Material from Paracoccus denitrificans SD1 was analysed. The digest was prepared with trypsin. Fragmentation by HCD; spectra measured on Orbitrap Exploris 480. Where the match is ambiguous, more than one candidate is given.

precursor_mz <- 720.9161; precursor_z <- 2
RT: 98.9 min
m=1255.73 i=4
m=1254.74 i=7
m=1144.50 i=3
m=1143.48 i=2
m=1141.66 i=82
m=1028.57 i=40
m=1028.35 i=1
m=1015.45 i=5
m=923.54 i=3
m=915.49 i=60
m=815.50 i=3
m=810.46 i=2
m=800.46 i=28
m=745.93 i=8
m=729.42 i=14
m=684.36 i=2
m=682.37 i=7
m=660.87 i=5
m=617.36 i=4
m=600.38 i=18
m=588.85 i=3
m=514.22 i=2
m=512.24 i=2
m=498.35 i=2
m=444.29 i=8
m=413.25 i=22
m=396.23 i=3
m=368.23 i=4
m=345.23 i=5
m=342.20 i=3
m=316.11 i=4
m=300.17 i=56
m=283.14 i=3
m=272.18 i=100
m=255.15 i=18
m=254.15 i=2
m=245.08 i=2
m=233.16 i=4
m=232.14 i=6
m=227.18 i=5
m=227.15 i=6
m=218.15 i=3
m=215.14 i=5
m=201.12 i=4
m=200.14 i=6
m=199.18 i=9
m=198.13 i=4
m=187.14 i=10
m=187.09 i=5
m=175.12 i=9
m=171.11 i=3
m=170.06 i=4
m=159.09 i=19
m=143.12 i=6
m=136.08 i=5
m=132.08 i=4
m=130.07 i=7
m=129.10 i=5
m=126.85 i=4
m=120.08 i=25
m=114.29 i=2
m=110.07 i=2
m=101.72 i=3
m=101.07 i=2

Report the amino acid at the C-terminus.
Arginine, symbol R.

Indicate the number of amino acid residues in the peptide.
It contains 13 residues.

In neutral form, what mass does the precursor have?
Taking the proton mass 1.00728 off the m/z and then multiplying by 2 gives 1439.818 Da.

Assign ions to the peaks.
175.12 [y1+ +R], 232.14 [y2+ +G], 345.23 [y3+ +L], 444.29 [y4+ +V], 600.38 [y6+ +GV], 729.42 [y7+ +E], 800.46 [y8+ +A], 915.49 [y9+ +D], 1028.57 [y10+ +I], 1141.66 [y11+ +L], 1254.74 [y12+ +I], 300.17 [b2+ +WI], 413.25 [b3+ +L], 272.18 [a2+], 143.12 [int(LG-CO)], 171.11 [int(LG)], 199.18 [int(IL-CO)], 227.18 [int(IL)], 316.11 [int(DAE)], 342.20 [int(LID)], 159.09 [imm. W]

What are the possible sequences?
  WILIDAEGVVLGR [0.99]

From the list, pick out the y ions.
y1, y2, y3, y4, y6, y7, y8, y9, y10, y11 and y12.

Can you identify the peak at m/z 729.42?
mz=729.42; ion=y7+; description=the last 7 residues (EGVVLGR), charge 1+

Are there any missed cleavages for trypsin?
The peptide contains none.

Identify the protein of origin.
Large ribosomal subunit protein uL13 (rplM, A1B6A9), residues 15 to 27.